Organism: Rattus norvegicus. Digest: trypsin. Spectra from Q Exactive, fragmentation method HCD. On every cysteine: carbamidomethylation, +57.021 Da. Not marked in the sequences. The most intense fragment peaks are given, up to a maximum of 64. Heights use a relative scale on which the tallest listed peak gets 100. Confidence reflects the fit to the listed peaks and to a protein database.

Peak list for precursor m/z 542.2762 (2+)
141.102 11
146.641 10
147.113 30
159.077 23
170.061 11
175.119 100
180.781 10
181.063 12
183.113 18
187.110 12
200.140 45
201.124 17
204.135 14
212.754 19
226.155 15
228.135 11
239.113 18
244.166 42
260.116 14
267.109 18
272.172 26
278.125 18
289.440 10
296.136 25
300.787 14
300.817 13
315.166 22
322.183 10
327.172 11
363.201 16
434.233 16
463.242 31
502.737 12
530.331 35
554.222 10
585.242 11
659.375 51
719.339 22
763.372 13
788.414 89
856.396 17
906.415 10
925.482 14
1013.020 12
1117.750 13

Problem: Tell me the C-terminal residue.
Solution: The residue is arginine (R).

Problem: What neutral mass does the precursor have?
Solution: The expression (m/z − 1.00728) × 2 evaluates to 1082.538 Da.

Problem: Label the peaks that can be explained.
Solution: 175.119 (y(1)), 530.331 (y(4)), 659.375 (y(5)), 788.414 (y(6)), 925.482 (y(7)), 463.242 (y(7)++), 159.077 (b(2)), 296.136 (b(3)), 554.222 (b(5)), 278.125 (b(3)-H2O), 239.113 (internal-TH), 267.109 (internal-HE)

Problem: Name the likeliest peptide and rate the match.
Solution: GTHEELLER
Confidence: secure
Runners-up: none close

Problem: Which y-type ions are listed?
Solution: y1, y4, y5, y6 and y7.